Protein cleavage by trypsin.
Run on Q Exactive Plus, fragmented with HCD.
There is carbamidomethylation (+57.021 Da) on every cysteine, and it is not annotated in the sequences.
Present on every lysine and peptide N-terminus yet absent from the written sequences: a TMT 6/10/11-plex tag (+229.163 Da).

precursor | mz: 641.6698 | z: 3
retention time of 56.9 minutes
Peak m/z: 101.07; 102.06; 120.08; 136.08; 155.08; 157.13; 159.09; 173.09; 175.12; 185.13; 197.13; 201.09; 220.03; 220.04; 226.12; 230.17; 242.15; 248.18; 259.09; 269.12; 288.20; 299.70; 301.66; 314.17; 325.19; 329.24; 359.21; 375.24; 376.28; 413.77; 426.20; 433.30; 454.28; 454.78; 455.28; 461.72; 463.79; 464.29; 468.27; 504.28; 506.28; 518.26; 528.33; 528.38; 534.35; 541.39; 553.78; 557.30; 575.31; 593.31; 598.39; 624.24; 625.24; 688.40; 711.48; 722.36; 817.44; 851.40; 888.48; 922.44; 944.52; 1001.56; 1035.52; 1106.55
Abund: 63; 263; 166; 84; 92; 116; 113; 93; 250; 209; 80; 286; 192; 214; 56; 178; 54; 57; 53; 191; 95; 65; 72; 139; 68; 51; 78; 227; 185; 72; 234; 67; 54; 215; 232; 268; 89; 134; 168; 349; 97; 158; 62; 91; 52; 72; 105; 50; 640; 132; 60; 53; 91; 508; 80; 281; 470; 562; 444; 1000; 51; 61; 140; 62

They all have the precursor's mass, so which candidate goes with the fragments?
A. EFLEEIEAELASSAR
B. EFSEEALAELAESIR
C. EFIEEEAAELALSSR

The answer is B, EFSEEALAELAESIR.

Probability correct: 99%
Fragment annotation:
| m/z | ion |
|---|---|
| 102.06 | E immonium |
| 120.08 | F immonium |
| 157.13 | AL-CO internal |
| 173.09 | EA-CO internal |
| 175.12 | y(1) |
| 185.13 | AL internal |
| 201.09 | EA internal |
| 230.17 | cleaved tag |
| 259.09 | EE internal |
| 288.20 | y(2) |
| 314.17 | EAL internal |
| 359.21 | b(1) |
| 375.24 | y(3) |
| 504.28 | y(4) |
| 506.28 | b(2) |
| 557.30 | y(5)-H2O |
| 575.31 | y(5) |
| 593.31 | b(3) |
| 688.40 | y(6) |
| 722.36 | b(4) |
| 817.44 | y(7) |
| 851.40 | b(5) |
| 888.48 | y(8) |
| 922.44 | b(6) |
| 1001.56 | y(9) |
| 1035.52 | b(7) |
| 1106.55 | b(8) |